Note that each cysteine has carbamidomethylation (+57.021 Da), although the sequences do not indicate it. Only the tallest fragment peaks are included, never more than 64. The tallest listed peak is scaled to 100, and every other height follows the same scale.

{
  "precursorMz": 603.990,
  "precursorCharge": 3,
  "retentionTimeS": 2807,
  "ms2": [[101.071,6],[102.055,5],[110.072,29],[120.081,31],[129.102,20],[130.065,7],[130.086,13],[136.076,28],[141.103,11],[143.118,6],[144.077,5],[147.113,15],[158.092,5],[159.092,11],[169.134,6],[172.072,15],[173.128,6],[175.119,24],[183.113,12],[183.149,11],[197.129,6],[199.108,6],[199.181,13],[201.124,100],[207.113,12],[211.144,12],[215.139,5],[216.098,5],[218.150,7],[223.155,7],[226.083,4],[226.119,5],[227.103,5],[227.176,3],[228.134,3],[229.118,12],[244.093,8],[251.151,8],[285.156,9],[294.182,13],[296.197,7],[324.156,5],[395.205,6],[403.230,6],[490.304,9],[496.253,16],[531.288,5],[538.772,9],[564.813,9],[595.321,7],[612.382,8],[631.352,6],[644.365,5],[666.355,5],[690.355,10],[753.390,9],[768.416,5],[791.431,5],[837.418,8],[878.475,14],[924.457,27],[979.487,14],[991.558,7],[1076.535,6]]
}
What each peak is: y1 (147.113), y2 (218.150), y4 (403.230), y5 (531.288), y8 (878.475), y9 (991.558), y10 2+ (564.813), b2 (229.118), y1-H2O (129.102), y1-NH3 (130.086), a2 (201.124), immonium Q (101.071), immonium E (102.055), immonium H (110.072), immonium F (120.081)
Peptide matches:
* DLNEPLHLSFLQNAAK, 99%
Theoretical neutral mass: 1808.9421 Da
Matched intensity: 39%
Bond coverage: 8 of 15
Taxon: Homo sapiens
Precursor neutral mass: 1808.948 Da
Order taken from the database: D1-L2, N3-L6, S9-L11, N13-A14

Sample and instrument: In terms of species, the sample is from Homo sapiens. Sample details: material: ejaculated spermatozoa. For these spectra the fragmentation method was HCD.